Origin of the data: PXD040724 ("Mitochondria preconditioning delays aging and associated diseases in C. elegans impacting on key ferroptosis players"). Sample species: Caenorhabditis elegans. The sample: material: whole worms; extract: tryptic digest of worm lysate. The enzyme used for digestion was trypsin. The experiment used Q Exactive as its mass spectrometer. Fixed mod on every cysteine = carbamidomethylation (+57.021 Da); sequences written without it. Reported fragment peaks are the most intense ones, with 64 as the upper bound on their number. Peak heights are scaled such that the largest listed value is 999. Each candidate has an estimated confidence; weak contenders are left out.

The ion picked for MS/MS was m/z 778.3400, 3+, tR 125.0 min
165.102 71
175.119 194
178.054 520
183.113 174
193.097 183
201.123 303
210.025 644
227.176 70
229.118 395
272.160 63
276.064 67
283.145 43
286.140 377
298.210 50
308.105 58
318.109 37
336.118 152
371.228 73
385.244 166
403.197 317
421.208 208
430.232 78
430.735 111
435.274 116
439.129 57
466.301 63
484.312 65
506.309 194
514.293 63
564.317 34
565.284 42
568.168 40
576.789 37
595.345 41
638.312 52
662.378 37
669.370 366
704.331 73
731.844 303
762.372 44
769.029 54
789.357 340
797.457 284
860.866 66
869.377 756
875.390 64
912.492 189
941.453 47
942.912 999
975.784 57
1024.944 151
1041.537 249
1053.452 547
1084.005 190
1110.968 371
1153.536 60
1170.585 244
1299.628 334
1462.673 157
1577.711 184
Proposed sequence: LDGYFCDYEEEDKYAFLR, very strong
Calculated mass: 2331.9994 Da
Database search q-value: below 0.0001
Protein: Uridine and thymidine phosphorylase (upp-1, Q23588)
Taxon: Caenorhabditis elegans
Observed mass: 2331.998 Da
Residues whose order the peaks leave open: L1-D2, F16-L17
Ion assignments: 175.119: y1 | 435.274: y3 | 506.309: y4 | 669.370: y5 | 797.457: y6 | 912.492: y7 | 1041.537: y8 | 1170.585: y9 | 1299.628: y10 | 1462.673: y11 | 731.844: y11^2+ | 1577.711: y12 | 789.357: y12^2+ | 869.377: y13^2+ | 942.912: y14^2+ | 229.118: b2 | 286.140: b3 | 1153.536: y9-17 | 576.789: y9-18^2+ | 860.866: y13-17^2+ | 201.123: a2 | 276.064: CD internal | 308.105: FC internal | 336.118: DGY internal | 439.129: CDY internal | 568.168: CDYE internal